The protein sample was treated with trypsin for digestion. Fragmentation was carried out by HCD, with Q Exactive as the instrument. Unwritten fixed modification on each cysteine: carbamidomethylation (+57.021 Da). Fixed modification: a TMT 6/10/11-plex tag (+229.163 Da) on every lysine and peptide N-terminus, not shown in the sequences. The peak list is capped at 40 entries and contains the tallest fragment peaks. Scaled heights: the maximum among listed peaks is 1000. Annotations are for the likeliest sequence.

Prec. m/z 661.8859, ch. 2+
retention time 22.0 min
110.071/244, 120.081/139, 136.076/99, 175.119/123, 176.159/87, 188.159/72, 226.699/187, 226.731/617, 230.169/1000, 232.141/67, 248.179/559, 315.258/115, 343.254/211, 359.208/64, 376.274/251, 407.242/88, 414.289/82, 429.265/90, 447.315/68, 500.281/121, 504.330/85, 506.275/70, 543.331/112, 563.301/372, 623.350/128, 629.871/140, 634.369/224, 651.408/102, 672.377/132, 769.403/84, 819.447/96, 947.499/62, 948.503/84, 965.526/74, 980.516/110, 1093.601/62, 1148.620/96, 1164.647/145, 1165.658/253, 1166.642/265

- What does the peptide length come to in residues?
  7 amino acid residues.

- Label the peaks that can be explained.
  y1 +K (376.27), y2 +Q (504.33), y3 +F (651.41), y6 +AEQ(deam) (980.52), b1 +L (343.25), b2 +A (414.29), b3 +E (543.33), b4 +Q(deam) (672.38), b5 +F (819.45), b6 +Q (947.50), y3-NH3 (634.37), a1 (315.26), immonium F (120.08), whole tag (230.17)

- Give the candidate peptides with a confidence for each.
  1. LAEQ(deam)FQK: 99%